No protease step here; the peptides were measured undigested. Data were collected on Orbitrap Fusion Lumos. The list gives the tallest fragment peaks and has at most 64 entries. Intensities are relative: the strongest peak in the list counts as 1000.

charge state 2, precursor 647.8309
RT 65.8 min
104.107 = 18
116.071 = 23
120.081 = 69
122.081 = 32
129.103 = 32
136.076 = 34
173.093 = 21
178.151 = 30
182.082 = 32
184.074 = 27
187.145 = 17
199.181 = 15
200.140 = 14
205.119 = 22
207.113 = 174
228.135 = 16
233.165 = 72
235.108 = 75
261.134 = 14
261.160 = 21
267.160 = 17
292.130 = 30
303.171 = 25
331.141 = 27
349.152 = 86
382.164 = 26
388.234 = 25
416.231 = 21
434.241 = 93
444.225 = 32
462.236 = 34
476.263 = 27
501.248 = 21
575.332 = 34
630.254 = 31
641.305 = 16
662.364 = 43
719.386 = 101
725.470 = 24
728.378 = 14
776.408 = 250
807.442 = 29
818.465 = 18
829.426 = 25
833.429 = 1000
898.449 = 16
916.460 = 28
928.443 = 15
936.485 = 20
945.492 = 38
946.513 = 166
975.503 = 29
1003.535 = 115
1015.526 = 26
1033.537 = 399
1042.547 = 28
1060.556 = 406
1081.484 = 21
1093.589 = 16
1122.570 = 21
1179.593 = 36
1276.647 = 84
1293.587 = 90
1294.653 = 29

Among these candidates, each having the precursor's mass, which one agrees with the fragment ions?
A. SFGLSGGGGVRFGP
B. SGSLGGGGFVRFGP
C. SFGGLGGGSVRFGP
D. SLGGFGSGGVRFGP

C fits best. Tally of matched b and y ions: 11 for A, 7 for B, 18 for C and 10 for D.

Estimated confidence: almost certain, 99%
Peaks accounted for:
- 833.429: y9
- 1060.556: y12
- 776.408: y8
- 207.113: a2
- 946.513: y10
- 1003.535: y11
- 719.386: y7
- 434.241: a5
- 349.152: b4
- 235.108: b2
- 120.081: Imm-F
- 662.364: y6
- 1179.593: b13
- 575.332: y5
- 462.236: b5
- 444.225: b5-H2O
- 292.130: b3
- 1294.653: prec
- 975.503: b11
- 1042.547: y12-H2O
- 331.141: b4-H2O
- 476.263: y4
- 116.071: y1
- 1122.570: b12
- 501.248: b6-H2O
- 173.093: y2
- 228.135: GGL internal